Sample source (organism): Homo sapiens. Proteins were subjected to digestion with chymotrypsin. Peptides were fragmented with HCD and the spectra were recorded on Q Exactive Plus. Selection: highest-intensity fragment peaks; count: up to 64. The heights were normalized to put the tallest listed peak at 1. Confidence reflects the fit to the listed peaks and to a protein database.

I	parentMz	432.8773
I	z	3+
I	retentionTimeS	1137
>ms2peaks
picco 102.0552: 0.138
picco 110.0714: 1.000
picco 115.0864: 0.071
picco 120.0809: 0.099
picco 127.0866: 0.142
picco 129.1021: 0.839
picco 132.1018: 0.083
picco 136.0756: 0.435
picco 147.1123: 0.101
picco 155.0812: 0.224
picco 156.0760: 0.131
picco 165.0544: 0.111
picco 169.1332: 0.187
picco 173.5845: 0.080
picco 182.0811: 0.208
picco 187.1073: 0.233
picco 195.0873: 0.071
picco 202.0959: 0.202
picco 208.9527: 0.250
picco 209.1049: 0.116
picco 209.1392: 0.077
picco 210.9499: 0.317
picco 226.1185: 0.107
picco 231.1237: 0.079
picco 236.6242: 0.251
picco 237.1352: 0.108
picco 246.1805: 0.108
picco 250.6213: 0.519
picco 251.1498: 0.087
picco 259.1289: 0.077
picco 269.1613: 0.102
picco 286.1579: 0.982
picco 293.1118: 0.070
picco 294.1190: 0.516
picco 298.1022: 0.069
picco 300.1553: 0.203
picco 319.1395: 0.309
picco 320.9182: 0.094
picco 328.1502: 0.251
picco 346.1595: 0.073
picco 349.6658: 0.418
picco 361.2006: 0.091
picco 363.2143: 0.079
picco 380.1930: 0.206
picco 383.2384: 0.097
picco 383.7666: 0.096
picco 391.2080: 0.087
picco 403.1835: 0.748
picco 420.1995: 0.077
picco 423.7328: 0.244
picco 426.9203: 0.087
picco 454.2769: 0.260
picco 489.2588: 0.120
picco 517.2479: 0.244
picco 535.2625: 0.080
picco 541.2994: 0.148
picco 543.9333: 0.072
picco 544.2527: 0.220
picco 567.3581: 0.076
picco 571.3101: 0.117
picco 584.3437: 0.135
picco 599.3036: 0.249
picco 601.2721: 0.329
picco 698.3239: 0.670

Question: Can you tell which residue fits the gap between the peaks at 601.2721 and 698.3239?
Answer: The separation is 97.0518, consistent with proline (P) at residue mass 97.0528.

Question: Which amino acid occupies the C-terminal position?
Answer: Y, tyrosine.

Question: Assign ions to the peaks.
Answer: [(182.0811, "y1"), (319.1395, "y2"), (544.2527, "y4"), (601.2721, "y5"), (698.3239, "y6"), (349.6658, "y6(2+)"), (209.1049, "b2"), (346.1595, "b3"), (173.5845, "b3(2+)"), (403.1835, "b4"), (202.0959, "b4(2+)"), (250.6213, "b5(2+)"), (599.3036, "b6"), (300.1553, "b6(2+)"), (328.1502, "b3-H2O"), (571.3101, "a6"), (127.0866, "int. GP-CO"), (155.0812, "int. GP"), (195.0873, "int. HG"), (226.1185, "int. PQ"), (380.1930, "int. PGPQ"), (391.2080, "int. HGPV"), (420.1995, "int. GPQH"), (517.2479, "int. PGPQH"), (110.0714, "H immonium"), (136.0756, "Y immonium")]

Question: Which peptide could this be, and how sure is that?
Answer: HAHGPVPGPQHY - 99%

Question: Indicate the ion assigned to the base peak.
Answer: That peak, m/z 110.0714, is H immonium: the immonium ion of histidine.

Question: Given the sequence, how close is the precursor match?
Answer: Calculated m/z 432.8793 implies an error of -4.5 ppm.

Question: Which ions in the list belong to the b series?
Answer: b2, b3, b4, b5 and b6.